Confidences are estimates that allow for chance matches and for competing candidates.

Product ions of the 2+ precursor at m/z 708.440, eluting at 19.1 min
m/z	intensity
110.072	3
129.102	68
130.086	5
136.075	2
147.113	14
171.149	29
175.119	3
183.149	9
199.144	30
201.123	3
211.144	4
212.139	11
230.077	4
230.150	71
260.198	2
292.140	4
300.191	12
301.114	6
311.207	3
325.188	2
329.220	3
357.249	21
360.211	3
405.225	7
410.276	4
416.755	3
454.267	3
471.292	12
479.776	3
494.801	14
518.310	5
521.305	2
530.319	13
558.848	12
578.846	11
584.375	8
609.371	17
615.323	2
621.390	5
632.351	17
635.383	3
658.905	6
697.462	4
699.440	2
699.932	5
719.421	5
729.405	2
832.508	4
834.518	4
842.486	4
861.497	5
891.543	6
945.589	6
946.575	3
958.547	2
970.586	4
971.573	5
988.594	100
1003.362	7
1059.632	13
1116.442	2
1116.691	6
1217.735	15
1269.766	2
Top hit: VVTKPGHIINPIK [confident]
Mods: none
Chemical formula: C66H114N18O16
Calculated monoisotopic mass: 1414.8660 Da
Share of listed intensity explained: 92%
Organism: Homo sapiens
Precursor neutral mass: 1414.865 Da
Order not shown by the fragments: none
Marked peaks:
* 147.11 = y1
* 260.20 = y2
* 357.25 = y3
* 471.29 = y4
* 584.38 = y5
* 697.46 = y6
* 834.52 = y7
* 891.54 = y8
* 988.59 = y9
* 494.80 = y9^2+
* 1116.69 = y10
* 558.85 = y10^2+
* 1217.74 = y11
* 609.37 = y11^2+
* 658.91 = y12^2+
* 199.14 = b2
* 300.19 = b3
* 719.42 = b7
* 360.21 = b7^2+
* 832.51 = b8
* 416.76 = b8^2+
* 945.59 = b9
* 1059.63 = b10
* 530.32 = b10^2+
* 578.85 = b11^2+
* 1269.77 = b12
* 635.38 = b12^2+
* 129.10 = y1-18
* 130.09 = y1-17
* 454.27 = y4-17
* 971.57 = y9-17
* 410.28 = b4-18
* 171.15 = a2
* 699.44 = prec-18^2+
* 699.93 = prec-17^2+
* 183.15 = internal-PI-28
* 201.12 = internal-VT
* 211.14 = internal-PI
* 212.14 = internal-TK-18
* 230.15 = internal-TK
* 292.14 = internal-PGH
* 311.21 = internal-VTK-18
* 325.19 = internal-INP
* 329.22 = internal-VTK
* 405.23 = internal-PGHI
* 518.31 = internal-PGHII
* 632.35 = internal-PGHIIN
* 110.07 = imm H

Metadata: Species sampled: Homo sapiens. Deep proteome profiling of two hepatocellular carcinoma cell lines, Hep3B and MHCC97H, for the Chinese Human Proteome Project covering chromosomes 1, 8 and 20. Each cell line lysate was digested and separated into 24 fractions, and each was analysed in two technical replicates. Fragmentation: HCD.